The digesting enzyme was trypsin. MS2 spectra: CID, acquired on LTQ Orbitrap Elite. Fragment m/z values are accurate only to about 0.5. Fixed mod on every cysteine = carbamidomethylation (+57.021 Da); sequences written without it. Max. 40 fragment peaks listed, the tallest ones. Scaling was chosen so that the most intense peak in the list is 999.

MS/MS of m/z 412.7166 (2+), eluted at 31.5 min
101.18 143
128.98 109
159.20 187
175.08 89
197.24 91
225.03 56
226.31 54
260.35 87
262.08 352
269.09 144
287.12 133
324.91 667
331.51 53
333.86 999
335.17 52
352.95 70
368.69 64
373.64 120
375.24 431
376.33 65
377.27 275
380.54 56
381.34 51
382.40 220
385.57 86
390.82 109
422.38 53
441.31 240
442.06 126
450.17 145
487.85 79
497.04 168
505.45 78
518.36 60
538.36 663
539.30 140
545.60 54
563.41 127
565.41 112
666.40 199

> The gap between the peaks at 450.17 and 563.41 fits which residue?
Gap: 113.24 | Match: leucine or isoleucine (L/I) | Residue mass: 113.08

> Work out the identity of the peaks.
[(159.20, "b_2"), (175.08, "y_1"), (262.08, "y_2"), (269.09, "b_3-H2O"), (287.12, "b_3"), (324.91, "y_5-H2O++"), (333.86, "y_5++"), (375.24, "y_3"), (376.33, "y_3 iso1"), (377.27, "y_6++"), (450.17, "b_4"), (538.36, "y_4"), (539.30, "y_4 iso1"), (563.41, "b_5"), (666.40, "y_5")]

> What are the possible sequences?
ASQYLSR 0.99

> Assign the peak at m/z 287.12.
The peak at m/z 287.12 is b_3: the first 3 residues (ASQ), charge 1+.

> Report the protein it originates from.
Ankyrin repeat domain-containing protein SOWAHC (SOWAHC, Q53LP3), residues 378 to 384.